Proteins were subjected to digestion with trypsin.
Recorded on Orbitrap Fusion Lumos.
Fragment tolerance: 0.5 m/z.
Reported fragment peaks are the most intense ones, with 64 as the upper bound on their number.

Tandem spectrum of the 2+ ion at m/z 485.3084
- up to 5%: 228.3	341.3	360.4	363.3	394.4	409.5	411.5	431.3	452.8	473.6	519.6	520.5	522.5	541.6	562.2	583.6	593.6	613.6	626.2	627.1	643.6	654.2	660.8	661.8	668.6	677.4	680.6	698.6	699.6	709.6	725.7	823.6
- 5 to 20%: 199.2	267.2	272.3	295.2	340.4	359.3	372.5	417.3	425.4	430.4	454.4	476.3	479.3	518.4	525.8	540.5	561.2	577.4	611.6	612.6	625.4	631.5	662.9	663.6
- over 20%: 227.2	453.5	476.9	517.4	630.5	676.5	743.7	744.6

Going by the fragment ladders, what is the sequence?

Precursor at m/z 485.3084 and 2+, hence neutral mass 968.602 Da.

From a start of water plus a proton (19.018), the y ions read from the C-terminal end:
y2 272.3: +253.3 = a gap that fits P + R (order open)
y3 359.3: +87.0 = S
y4 430.4: +71.1 = A
y5 517.4: +87.0 = S
y6 630.5: +113.1 = L/I
y7 743.7: +113.2 = L/I
Last y -> MH+ (whole peptide): 225.9 = a gap that fits E + P, or L/I + L/I (order open)

The b series goes from the N-terminus, and its starting value is a proton (1.007):
b2 227.2: +226.2 = a gap that fits E + P, or L/I + L/I (order open)
b3 340.4: +113.2 = L/I
b4 453.5: +113.1 = L/I
b5 540.5: +87.0 = S
b6 611.6: +71.1 = A
b7 698.6: +87.0 = S
Subtracting water and the last b ion from MH+: 253.0 = a gap that fits P + R (order open)

Putting the steps together: <226.2>LLSAS<253.3>. This is not a full sequence. Each L may be isoleucine.

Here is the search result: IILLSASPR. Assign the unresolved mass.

- II: calculated 226.168, observed 226.2
- PR: calculated 253.154, observed 253.3
The peptide's calculated mass is 968.602 Da.

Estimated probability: 99%
Assigned peaks:
y2	272.3
y3	359.3
y4	430.4
y5	517.4
y6	630.5
y7	743.7
b2	227.2
b3	340.4
b4	453.5
b5	540.5
b6	611.6
b7	698.6
b5-H2O	522.5
b6-H2O	593.6
b7-H2O	680.6
a2	199.2
a4	425.4
precursor-H2O^2	476.3
y3 iso1	360.4
y4 iso1	431.3
b4 iso1	454.4
y5 iso1	518.4
b5 iso1	541.6
y6 iso1	631.5
b7 iso1	699.6
y7 iso1	744.6